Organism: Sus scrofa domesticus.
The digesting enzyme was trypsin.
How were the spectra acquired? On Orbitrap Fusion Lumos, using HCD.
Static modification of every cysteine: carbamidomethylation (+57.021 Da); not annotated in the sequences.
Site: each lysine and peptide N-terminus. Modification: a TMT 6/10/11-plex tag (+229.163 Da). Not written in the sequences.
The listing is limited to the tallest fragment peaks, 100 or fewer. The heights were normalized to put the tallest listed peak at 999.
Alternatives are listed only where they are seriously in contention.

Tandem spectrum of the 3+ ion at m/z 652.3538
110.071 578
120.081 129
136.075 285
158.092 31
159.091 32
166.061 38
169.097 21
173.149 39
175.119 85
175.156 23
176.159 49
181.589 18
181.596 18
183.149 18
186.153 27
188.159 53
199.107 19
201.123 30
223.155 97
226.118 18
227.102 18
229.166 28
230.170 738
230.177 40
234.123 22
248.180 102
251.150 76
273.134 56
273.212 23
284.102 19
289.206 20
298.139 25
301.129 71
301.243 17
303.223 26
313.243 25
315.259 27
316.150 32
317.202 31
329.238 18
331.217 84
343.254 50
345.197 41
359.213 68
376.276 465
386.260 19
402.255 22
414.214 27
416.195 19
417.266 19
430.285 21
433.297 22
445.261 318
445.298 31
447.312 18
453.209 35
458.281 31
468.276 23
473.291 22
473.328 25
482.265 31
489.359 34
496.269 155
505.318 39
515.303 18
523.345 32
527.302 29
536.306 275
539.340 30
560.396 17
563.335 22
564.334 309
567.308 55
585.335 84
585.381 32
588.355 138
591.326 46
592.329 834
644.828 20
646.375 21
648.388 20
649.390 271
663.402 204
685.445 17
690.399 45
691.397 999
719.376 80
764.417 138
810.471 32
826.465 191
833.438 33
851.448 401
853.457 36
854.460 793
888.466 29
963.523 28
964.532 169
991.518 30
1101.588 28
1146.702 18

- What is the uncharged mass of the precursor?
  (m/z − 1.00728) × 3 = 1954.040 Da.

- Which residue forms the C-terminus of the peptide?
  Lysine (K)

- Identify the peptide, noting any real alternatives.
  * TNFVYHLSDLCK	0.99

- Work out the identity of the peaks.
  Imm-H = 110.071, Imm-F = 120.081, Imm-Y = 136.075, internal LS = 201.123, internal HL-CO = 223.155, cleaved tag = 230.170, internal HL = 251.150, internal YH-CO = 273.134, internal LSD-H2O = 298.139, internal YH = 301.129, a1 = 303.223, internal LSD = 316.150, b1 = 331.217, y1 = 376.276, internal YHL = 414.214, a2 = 417.266, b2 = 445.261, internal HLSD = 453.209, y2 = 536.306, a3 = 564.334, b3 = 592.329, b9-H2O^2 = 644.828, y3 = 649.390, a4 = 663.402, b4 = 691.397, y4 = 764.417, a5 = 826.465, y5-H2O = 833.438, y5 = 851.448, b5 = 854.460, a6 = 963.523, y6 = 964.532, b6 = 991.518, y7 = 1101.588

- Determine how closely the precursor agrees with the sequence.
  From the calculated m/z, 652.3535, an error of +0.4 ppm follows.

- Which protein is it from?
  Joining chain of multimeric IgA and IgM (JCHAIN, A0A8D0VP72), residues 110 to 121.

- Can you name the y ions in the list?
  y1, y2, y3, y4, y5, y6 and y7.